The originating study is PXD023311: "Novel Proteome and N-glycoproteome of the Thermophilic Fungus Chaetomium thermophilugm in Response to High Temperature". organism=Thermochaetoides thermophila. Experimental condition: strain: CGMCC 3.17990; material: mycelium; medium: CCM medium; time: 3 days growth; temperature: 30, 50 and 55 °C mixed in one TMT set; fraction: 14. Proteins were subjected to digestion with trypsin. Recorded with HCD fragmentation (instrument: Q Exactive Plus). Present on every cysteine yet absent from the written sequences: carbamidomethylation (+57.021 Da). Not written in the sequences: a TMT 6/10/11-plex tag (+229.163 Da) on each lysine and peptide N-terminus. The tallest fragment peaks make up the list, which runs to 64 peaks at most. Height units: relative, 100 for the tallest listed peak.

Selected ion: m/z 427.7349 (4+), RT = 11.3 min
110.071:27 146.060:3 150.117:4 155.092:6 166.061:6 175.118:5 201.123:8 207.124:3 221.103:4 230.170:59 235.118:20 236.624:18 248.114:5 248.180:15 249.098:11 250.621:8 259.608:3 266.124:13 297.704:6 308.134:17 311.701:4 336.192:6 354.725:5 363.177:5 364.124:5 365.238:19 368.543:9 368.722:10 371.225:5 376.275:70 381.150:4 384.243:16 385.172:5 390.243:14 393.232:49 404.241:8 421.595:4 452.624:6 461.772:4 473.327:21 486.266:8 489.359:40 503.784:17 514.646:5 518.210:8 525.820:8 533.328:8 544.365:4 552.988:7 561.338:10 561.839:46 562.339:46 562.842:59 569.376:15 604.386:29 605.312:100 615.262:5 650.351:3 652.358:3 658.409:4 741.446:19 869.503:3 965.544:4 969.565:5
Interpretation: YPDPHQHDLK 99%
Elemental formula: C72[13C]8H120N18[15N]2O21; Calculated monoisotopic mass: 1706.9146 Da; Share of listed intensity explained: 53%; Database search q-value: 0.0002; Protein: histidinol-phosphate transaminase (CTHT_0038560, G0S8M0); Position in protein: 72-81; Residues the ladder does not order: P2-D3
Interpreted peaks: 110.071 [immonium H], 207.124 [int PH-CO], 230.170 [tag ion], 235.118 [int PH], 266.124 [int HQ], 336.192 [y6+++], 363.177 [int PHQ], 365.238 [a1], 368.543 [y7+++], 371.225 [y4++], 376.275 [y1], 381.150 [int QHD], 393.232 [b1], 489.359 [y2], 503.784 [y6++], 518.210 [int HQHD], 604.386 [y3], 605.312 [b3], 615.262 [int PHQHD], 741.446 [y4], 869.503 [y5]